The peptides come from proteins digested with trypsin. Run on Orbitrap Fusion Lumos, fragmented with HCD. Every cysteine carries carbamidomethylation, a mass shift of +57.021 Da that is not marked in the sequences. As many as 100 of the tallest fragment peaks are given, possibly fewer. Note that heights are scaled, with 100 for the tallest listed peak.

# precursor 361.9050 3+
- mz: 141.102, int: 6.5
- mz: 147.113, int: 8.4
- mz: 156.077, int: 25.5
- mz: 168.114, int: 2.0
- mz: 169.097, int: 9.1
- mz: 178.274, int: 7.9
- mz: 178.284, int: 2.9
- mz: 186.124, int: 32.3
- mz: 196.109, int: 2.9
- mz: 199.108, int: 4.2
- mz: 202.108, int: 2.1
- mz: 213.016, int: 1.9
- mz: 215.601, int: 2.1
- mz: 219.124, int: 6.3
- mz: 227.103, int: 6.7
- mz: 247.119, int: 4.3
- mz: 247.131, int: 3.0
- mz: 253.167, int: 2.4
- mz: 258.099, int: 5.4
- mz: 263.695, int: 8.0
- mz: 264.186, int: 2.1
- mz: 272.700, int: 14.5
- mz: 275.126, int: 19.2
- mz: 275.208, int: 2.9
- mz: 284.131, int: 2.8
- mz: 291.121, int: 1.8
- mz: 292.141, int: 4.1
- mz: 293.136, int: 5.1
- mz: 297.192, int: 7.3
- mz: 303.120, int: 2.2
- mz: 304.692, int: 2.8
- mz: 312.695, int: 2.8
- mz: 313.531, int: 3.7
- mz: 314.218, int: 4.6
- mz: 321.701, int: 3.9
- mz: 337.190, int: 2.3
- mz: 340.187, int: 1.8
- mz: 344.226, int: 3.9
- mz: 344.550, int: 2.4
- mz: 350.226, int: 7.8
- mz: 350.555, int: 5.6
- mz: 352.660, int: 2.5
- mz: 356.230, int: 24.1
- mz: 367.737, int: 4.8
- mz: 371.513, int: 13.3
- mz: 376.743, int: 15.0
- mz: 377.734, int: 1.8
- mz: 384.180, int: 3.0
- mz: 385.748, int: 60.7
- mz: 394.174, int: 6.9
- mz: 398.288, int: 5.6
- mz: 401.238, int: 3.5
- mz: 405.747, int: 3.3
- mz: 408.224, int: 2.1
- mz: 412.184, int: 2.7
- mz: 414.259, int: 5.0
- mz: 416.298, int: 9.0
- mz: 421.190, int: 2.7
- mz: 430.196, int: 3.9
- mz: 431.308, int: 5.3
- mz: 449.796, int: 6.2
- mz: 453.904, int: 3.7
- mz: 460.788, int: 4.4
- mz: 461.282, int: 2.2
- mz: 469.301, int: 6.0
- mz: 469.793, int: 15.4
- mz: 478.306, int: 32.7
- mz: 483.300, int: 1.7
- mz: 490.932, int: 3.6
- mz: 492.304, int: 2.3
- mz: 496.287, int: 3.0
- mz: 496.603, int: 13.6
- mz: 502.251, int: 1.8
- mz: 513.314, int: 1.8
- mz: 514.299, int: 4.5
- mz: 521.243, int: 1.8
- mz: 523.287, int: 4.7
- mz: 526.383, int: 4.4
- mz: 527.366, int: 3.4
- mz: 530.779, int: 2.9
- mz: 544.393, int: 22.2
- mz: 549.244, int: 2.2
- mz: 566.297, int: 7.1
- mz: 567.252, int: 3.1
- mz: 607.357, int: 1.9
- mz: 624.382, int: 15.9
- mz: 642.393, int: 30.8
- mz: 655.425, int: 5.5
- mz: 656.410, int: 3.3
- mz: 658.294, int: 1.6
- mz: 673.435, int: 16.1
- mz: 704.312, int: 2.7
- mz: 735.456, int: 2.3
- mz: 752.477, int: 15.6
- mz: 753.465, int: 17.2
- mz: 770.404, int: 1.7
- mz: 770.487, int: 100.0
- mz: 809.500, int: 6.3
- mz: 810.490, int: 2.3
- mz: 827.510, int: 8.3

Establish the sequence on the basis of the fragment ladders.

Precursor (3+) at m/z 361.9050: neutral mass 1082.693 Da.

Start at 19.018 (water plus a proton) and follow the y series from the C-terminus:
y1 147.113: +128.095 = K
y2 275.208: +128.095 = K
y3 431.308: +156.100 = R
y4 544.393: +113.085 = L/I
y5 673.435: +129.042 = E
y6 770.487: +97.052 = P
The gap from the last y ion to the whole peptide (MH+) is 313.21, which corresponds to a gap, left open

b ladder, read from the N-terminal end, beginning with a proton (1.007):
b2 186.124: +185.117 = tentatively G + K, order unknown
b3 314.218: +128.094 = K
b(n) 809.500: +495.282 = a gap, left open
From the final b ion to the whole peptide (MH+ minus water): 256.19 = possibly K + K

Putting the steps together: [gap 185.117]KPELRKK. This is not a full sequence. Any L could be I.

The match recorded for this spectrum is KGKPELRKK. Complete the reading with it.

KG weighs 185.116, for the gap of 185.117.
Whole peptide: calculated 1082.692 Da, measured 1082.693.

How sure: very strong
Identified fragments:
m/z 147.113: y1
m/z 168.114: b2-H2O
m/z 169.097: b2-NH3
m/z 186.124: b2
m/z 199.108: int. PE-CO
m/z 227.103: int. PE
m/z 264.186: y4-NH3 2+
m/z 272.700: y4 2+
m/z 275.208: y2
m/z 297.192: b3-NH3
m/z 314.218: b3
m/z 340.187: int. PEL
m/z 356.230: parent-NH3 3+
m/z 376.743: y6-H2O 2+
m/z 385.748: y6 2+
m/z 398.288: int. LRK
m/z 431.308: y3
m/z 449.796: y7 2+
m/z 460.788: b8-NH3 2+
m/z 469.301: b8 2+
m/z 469.793: y8-NH3 2+
m/z 478.306: y8 2+
m/z 496.287: int. PELR
m/z 523.287: b5-NH3
m/z 526.383: y4-H2O
m/z 527.366: y4-NH3
m/z 544.393: y4
m/z 624.382: int. PELRK
m/z 655.425: y5-H2O
m/z 656.410: y5-NH3
m/z 673.435: y5
m/z 752.477: y6-H2O
m/z 753.465: y6-NH3
m/z 770.487: y6
m/z 809.500: b7